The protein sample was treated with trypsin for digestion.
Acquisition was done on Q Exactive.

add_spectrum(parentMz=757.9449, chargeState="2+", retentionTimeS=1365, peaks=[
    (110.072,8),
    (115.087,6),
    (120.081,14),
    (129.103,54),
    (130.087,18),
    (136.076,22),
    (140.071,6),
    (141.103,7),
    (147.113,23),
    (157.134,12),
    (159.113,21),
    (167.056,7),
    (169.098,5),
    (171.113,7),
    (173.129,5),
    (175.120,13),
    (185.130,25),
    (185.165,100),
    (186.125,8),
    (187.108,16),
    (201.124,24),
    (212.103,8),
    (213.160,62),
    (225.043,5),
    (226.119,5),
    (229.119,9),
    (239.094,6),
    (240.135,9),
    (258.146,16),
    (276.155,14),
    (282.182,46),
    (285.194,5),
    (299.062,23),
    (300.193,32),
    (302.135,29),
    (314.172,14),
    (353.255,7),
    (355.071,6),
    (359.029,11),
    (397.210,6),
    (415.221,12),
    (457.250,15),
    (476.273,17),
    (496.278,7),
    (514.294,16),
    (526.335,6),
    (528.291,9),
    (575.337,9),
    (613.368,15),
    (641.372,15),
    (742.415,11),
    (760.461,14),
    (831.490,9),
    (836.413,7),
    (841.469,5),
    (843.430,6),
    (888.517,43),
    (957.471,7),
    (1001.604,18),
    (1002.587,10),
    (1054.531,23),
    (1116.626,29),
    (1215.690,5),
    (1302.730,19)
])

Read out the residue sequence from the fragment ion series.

The uncharged mass of the precursor at m/z 757.9449 (2+) is 1513.875 Da.

y ions: C-terminus first, starting mass water plus a proton (19.018):
y1 147.113: +128.095 = K
y2 276.155: +129.042 = E
y4 476.273: +200.118 = a gap, perhaps L/I + S, or T + V
y5 575.337: +99.064 = V
y7 760.461: +185.124 = a gap, perhaps G + K
y8 831.490: +71.029 = A
y9 888.517: +57.027 = G
y10 1001.604: +113.087 = L/I
y11 1116.626: +115.022 = D
y12 1215.690: +99.064 = V
y13 1302.730: +87.040 = S
MH+ - last y ion: 212.15 = a gap, perhaps L/I + V

b ladder (N-terminus first), start = proton (1.007):
b2 213.160: +212.153 = a gap, perhaps L/I + V
b3 300.193: +87.033 = S
b5 514.294: +214.101 = a gap, perhaps D + V

Together the steps give {212.153}SVDLGA{185.124}V{200.118}EK, with each open stretch written as its mass. I and L are not distinguished.

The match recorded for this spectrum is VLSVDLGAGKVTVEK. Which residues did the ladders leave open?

VL accounts for the 212.153 gap (calc. 212.152).
GK accounts for the 185.124 gap (calc. 185.116).
TV accounts for the 200.118 gap (calc. 200.116).
The whole peptide comes to 1513.872 Da, against 1513.875 measured.

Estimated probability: 99%
Fragment matches: 129.103 = y1-H2O | 130.087 = y1-NH3 | 147.113 = y1 | 159.113 = SV-CO internal | 169.098 = SV-H2O internal | 171.113 = LG internal | 173.129 = LS-CO internal | 185.165 = a2 | 186.125 = GK internal | 187.108 = SV internal | 201.124 = LS internal | 213.160 = b2 | 229.119 = DL internal | 258.146 = y2-H2O | 276.155 = y2 | 282.182 = b3-H2O | 285.194 = GKV internal | 300.193 = b3 | 302.135 = SVD internal | 415.221 = LSVD internal | 476.273 = y4 | 496.278 = b5-H2O | 514.294 = b5 | 575.337 = y5 | 760.461 = y7 | 831.490 = y8 | 888.517 = y9 | 1001.604 = y10 | 1116.626 = y11 | 1215.690 = y12 | 1302.730 = y13